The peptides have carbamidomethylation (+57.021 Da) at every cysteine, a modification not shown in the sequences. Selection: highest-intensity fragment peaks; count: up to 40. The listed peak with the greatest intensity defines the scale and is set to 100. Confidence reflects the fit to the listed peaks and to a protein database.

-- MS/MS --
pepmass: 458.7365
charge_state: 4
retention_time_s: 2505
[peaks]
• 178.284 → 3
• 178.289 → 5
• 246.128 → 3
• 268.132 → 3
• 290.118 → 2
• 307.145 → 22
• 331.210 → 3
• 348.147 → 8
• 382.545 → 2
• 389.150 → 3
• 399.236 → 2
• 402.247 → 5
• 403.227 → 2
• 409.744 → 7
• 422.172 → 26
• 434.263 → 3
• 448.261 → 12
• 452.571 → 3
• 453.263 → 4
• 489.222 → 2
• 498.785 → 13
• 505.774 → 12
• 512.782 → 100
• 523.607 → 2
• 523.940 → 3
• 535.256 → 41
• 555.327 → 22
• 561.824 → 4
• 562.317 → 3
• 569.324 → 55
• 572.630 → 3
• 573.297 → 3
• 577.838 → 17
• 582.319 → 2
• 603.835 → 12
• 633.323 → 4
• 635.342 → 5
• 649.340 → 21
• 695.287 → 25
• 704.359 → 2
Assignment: unassigned
Measured neutral mass: 1830.917 Da

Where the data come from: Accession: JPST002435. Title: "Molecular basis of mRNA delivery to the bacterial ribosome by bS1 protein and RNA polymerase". Sample from Escherichia coli. The study examines how the 30S ribosomal subunit is recruited to mRNAs by ribosomal protein bS1 and RNA polymerase, combining cryo-EM, single-molecule fluorescence and whole-cell cross-linking mass spectrometry. These runs are peptide size-exclusion fractions of one cross-linked E. coli sample enriched by RNA polymerase (RpoB) pull-down, each injected once or twice. Digestion of the proteins employed trypsin. How were the spectra acquired? On Orbitrap Fusion Lumos, using HCD.